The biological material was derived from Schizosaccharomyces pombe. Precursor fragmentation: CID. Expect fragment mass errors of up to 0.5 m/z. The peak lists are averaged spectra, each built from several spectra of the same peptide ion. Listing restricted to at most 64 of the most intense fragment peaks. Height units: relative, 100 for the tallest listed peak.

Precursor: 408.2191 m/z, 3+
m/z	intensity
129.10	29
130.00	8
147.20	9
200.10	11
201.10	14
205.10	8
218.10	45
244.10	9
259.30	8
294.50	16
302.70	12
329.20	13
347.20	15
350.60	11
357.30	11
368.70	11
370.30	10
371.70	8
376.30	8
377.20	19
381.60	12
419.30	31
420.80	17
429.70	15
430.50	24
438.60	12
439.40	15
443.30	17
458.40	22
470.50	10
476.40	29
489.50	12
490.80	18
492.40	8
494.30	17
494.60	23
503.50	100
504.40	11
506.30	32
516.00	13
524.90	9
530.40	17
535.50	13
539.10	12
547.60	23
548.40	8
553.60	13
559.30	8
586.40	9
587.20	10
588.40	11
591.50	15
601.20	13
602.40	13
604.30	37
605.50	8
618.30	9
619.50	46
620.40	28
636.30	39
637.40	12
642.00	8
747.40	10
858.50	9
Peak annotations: 147.20 is y1 | 218.10 is y2 | 347.20 is y3 | 476.40 is y4 | 604.30 is y5 | 302.70 is y5++ | 419.30 is b3 | 506.30 is b4 | 619.50 is b5 | 747.40 is b6 | 503.50 is b8++ | 539.10 is b9++ | 329.20 is y3-H2O | 129.10 is a1 or y1-H2O
Top hit: RFDSLKEEAK (99%)
Modified residues: none; Monoisotopic mass: 1221.6354 Da; From protein: Uncharacterized protein C11D3.15 (SPAC11D3.15, Q10094); Protein's organism: Schizosaccharomyces pombe; Order taken from the database: R1-D3